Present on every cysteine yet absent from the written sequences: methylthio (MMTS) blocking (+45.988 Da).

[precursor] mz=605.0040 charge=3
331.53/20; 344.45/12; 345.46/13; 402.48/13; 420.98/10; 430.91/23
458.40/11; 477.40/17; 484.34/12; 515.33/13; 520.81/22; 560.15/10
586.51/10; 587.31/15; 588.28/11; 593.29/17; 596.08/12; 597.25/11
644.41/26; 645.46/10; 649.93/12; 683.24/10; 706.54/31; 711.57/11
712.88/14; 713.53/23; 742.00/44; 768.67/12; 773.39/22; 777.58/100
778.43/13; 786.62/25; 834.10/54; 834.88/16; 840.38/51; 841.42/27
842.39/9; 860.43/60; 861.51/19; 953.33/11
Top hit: LQLELNELSEEIAAIK
Estimated probability: 99%
Other possibilities: none
Mods: none; Theoretical neutral mass: 1811.9880 Da; Error: +1.2 ppm; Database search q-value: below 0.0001; Protein match: Dynactin subunit 2 (BEMITA_LOCUS3487, A0A9P0F052); Position in protein: 105-120; Species: Bemisia tabaci; Measured neutral mass: 1811.990 Da; Order not fixed by the main ion series: L1-Q2, L3-E4, L5-E7
Fragment assignments: 777.58 -> b14^2; 860.43 -> y8; 834.10 -> b15^2; 840.38 -> b7; 742.00 -> b13^2; 706.54 -> b12^2; 841.42 -> b7+i; 644.41 -> y6; 786.62 -> y14^2; 430.91 -> y8^2; 773.39 -> y7; 520.81 -> b9^2; 861.51 -> y8+i; 477.40 -> b8^2; 515.33 -> y5; 649.93 -> b11^2; 484.34 -> b4; 645.46 -> y6+i

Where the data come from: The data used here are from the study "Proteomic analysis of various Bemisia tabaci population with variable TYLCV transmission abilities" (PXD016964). Species sampled: Bemisia tabaci. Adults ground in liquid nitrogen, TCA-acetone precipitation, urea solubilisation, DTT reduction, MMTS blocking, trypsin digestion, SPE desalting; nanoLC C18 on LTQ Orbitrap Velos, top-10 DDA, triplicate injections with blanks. Sample details: material: whole adult insects; medium: cotton seedlings. Protein digestion was performed with trypsin. MS instrument: LTQ Orbitrap Velos. Expect fragment mass errors of up to 0.5 m/z.